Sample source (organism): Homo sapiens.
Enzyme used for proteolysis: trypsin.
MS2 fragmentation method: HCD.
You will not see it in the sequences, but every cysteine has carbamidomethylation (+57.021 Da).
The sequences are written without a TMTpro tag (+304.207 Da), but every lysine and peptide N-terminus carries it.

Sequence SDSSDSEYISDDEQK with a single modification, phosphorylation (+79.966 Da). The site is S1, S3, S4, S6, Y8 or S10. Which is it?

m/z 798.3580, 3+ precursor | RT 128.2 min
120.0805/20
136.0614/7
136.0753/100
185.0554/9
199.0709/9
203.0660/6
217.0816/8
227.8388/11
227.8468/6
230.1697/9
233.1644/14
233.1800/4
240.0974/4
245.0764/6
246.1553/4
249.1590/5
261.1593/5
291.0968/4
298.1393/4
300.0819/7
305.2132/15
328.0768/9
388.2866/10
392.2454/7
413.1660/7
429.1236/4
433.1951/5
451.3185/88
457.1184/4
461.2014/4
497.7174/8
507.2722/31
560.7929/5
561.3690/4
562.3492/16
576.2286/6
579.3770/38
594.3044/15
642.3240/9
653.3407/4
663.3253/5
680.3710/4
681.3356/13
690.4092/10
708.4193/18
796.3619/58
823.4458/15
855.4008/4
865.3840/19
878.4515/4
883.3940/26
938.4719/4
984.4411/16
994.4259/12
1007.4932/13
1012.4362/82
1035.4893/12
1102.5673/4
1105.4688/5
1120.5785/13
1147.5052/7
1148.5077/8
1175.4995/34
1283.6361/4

SDSSDSEYIS[Phospho]DDEQK, with S10 as the site. There is a fit between y(6) at 1105.4688 and b(8) at 1175.4995 and S10, and none between y(6) at 1105.4688 and b(8) at 1175.4995 and Y8. Agreement with b(6) at 883.3940, b(7) at 1012.4362 and b(8) at 1175.4995 is found for S10 but not for S6. There is a fit between b(5) at 796.3619, b(7) at 1012.4362 and b(8) at 1175.4995 and S10, and none between b(5) at 796.3619, b(7) at 1012.4362 and b(8) at 1175.4995 and S4.

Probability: 99%
Annotated peaks:
immonium Y	136.0753
y(1)	451.3185
b(7)	1012.4362
b(5)	796.3619
y(2)	579.3770
b(8)	1175.4995
b(2)	507.2722
b(6)	883.3940
b(6)-H2O	865.3840
y(3)	708.4193
a(7)	984.4411
y(2)-NH3	562.3492
intact tag	305.2132
y(4)	823.4458
b(3)	594.3044
b(4)	681.3356
y(7)-H3PO4	1120.5785
y(6)-H3PO4	1007.4932
b(7)-H2O	994.4259
y(3)-H2O	690.4092
int. SE-H2O	199.0709
y(8)-H3PO4 2+	642.3240
int. DS-H2O	185.0554
int. SE	217.0816
a(8) 13C	1148.5077
a(8)	1147.5052
b(1)	392.2454
int. DE	245.0764
int. DS	203.0660
y(6)	1105.4688
b(4)-H2O	663.3253
y(7)-H3PO4 2+	560.7929
y(2)-H2O	561.3690
y(5)	938.4719
y(8)-H3PO4	1283.6361
a(4)	653.3407
a(6)	855.4008